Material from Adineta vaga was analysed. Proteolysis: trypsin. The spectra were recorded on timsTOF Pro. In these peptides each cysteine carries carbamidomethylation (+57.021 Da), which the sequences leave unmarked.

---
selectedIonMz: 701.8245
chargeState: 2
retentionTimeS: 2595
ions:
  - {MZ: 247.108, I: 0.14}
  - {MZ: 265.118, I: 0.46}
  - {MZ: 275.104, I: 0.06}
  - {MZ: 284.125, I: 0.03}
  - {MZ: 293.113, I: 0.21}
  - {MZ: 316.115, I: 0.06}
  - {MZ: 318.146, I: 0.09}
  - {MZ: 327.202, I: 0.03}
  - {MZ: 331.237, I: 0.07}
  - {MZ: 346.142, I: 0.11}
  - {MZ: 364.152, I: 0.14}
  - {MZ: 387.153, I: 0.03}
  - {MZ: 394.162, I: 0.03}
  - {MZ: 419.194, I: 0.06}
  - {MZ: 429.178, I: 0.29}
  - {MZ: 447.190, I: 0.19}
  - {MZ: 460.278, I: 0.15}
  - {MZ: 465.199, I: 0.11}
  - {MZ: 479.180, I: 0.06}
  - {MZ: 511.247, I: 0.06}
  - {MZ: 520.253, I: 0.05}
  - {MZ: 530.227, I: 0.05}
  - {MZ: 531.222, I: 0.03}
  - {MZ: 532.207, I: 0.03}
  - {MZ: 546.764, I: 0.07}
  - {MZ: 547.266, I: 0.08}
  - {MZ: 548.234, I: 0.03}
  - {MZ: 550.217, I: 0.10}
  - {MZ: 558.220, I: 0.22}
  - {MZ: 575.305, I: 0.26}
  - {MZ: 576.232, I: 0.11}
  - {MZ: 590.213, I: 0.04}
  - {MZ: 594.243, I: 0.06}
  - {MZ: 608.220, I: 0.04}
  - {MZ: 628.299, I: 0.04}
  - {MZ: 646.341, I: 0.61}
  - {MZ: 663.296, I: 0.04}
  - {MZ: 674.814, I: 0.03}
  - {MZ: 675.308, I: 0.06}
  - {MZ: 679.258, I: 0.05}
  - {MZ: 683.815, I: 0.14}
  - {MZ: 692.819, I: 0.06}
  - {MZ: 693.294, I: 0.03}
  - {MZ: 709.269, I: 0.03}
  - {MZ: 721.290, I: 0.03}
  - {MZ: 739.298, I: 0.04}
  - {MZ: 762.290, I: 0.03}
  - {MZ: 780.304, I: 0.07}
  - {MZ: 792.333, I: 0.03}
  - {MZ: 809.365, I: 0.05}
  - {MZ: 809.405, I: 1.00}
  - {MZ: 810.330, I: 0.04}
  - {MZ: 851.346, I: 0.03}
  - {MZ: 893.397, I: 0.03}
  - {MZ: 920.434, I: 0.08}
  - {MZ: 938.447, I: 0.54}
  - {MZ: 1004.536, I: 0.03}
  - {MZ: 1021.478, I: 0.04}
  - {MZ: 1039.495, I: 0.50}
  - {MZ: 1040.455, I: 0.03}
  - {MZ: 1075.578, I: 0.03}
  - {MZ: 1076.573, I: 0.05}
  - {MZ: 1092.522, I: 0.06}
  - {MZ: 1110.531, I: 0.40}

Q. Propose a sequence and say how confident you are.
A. EYATEYADEALK
Match confidence: confident, 99%
Next best: none in contention

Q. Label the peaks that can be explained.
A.
809.405 y7+
646.341 y6+
938.447 y8+
1039.495 y9+
265.118 a2+
1110.531 y10+
575.305 y5+
293.113 b2+
447.190 b4-H2O+
460.278 y4+
364.152 b3+
576.232 b5-H2O+
346.142 b3-H2O+
465.199 b4+
547.266 y10-H2O++ isotope
920.434 y8-H2O+
546.764 y10-H2O++
331.237 y3+
1092.522 y10-H2O+
594.243 b5+
275.104 b2-H2O+
511.247 y9-H2O++
692.819 precursor-H2O++
316.115 int ADE
479.180 int EYAD
520.253 y9++
628.299 y11-H2O++
739.298 b6-H2O+
810.330 b7-H2O+
1021.478 y9-H2O+
394.162 int TEY
387.153 int ADEA